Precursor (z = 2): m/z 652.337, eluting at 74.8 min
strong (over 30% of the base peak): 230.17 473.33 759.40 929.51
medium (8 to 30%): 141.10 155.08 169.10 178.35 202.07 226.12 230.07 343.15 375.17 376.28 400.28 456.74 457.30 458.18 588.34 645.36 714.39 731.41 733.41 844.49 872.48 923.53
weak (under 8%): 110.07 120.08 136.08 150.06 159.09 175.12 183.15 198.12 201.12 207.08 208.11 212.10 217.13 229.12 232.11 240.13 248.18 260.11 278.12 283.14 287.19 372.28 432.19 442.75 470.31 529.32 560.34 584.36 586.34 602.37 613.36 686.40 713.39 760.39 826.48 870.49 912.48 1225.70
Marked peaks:
ion	m/z
y1	150.06
y2	207.08
y3	278.12
y4	375.17
y5	432.19
b1	287.19
b2	400.28
b3	457.30
b4	588.34
b5	645.36
b6	759.40
b7	872.48
b8	929.51
y3-H2O	260.11
b8-NH3	912.48
a2	372.28
a4	560.34
a6	731.41
a7	844.49
internal GPA	226.12
internal GPAG	283.14
intact tag	230.17
Peptide: [TMT6plex]-GIGMGNIGPAGM
How sure: 50%
Runners-up: [TMT6plex]-GIGMGNLGPAGM 50%
These differ only by I and L, which have the same mass.
Precursor neutral mass: 1302.659 Da

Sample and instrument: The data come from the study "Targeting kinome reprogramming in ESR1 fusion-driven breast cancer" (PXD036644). The study covers Homo sapiens and Mus musculus. The sample: material: patient-derived xenograft tumor; clinical group: ER-positive breast cancer; fraction: 04. The proteins underwent trypsin digestion. The instrument was LTQ Orbitrap, and the fragmentation method was HCD.